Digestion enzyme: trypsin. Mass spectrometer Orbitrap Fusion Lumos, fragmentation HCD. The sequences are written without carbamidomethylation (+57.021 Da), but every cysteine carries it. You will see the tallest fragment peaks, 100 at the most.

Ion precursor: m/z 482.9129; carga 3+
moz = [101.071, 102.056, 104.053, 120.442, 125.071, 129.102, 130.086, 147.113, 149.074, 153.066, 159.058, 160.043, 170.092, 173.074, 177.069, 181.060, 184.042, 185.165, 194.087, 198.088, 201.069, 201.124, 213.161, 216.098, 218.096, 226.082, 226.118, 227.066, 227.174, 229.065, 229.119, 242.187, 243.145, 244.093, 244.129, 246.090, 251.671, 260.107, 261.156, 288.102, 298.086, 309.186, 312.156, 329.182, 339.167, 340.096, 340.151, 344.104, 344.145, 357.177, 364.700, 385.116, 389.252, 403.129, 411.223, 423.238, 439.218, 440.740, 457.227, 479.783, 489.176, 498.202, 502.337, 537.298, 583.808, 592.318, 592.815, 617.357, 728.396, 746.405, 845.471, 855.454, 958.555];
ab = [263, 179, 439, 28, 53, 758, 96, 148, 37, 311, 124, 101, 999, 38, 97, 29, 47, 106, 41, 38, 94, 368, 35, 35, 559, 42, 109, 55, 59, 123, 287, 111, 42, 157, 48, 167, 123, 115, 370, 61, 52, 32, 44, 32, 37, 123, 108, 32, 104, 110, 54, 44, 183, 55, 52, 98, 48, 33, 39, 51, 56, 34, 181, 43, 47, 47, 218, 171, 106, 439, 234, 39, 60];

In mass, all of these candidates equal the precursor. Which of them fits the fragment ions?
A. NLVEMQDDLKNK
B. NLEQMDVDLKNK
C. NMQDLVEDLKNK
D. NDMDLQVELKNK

C (NMQDLVEDLKNK).

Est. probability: 0.99
What each peak is:
129.102,y1-H2O
218.096,a2
104.053,Imm-M
746.405,y6
261.156,y2
201.124,int(DL-CO)
229.119,int(DL)
101.071,Imm-Q
845.471,y7
592.815,y10-NH3++
389.252,y3
502.337,y4
102.056,Imm-E
617.357,y5
246.090,b2
244.093,int(QD)
147.113,y1
251.671,y4++
229.065,b2-NH3
260.107,int(MQ)
242.187,int(LK)
357.177,int(QDL)
185.165,int(LV-CO)
728.396,y6-H2O
344.145,int(VED)
423.238,y7++
130.086,y1-NH3
958.555,y8
489.176,b4
364.700,y6-H2O++
479.783,y8++
244.129,y2-NH3
592.318,y10-H2O++
537.298,y9++
243.145,y2-H2O
457.227,int(DLVE)
216.098,int(QD-CO)
213.161,int(LV)
309.186,y5++